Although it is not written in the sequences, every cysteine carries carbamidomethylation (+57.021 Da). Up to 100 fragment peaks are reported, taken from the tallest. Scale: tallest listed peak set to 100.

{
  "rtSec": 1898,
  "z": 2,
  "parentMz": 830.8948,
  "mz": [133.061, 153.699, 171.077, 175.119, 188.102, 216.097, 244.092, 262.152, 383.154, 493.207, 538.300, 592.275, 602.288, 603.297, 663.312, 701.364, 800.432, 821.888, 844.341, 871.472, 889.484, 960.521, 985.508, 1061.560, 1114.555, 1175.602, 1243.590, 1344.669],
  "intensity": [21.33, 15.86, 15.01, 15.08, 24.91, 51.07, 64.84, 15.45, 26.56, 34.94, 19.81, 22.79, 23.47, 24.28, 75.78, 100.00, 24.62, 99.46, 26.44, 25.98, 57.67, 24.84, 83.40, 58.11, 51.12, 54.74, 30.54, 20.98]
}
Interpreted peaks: y1 +R (175.119), y2 +S (262.152), y4 +YL (538.300), y5 +Y (701.364), y6 +V (800.432), y7 +A (871.472), y8 +N (985.508), y9 +E (1114.555), y10 +E (1243.590), y11 +T (1344.669), b2 +QS (216.097), b8-NH3 (844.341), a2 (188.102), precursor-H2O^2 (821.888), int. EN (244.092)
Top hit: QSTTEENAVYYLSR, probability 99%
Modified residues: none
Molecular formula: C71H109N19O27
Calculated monoisotopic mass: 1659.7740 Da
Error: +0.6 ppm
Source protein: Contactin (NEZAVI_LOCUS3343, A0A9P0ECQ7)
Position in protein: 1035-1048
Precursor neutral mass: 1659.775 Da
Order taken from the database: Q1-S2, Y11-L12

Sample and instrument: Organism(s): Nezara viridula. Conditions of this sample: material: salivary glands; sex and stage: mature female; extract: soluble protein extract, trypsin digest. The digestion used trypsin. Recorded on Q Exactive Plus.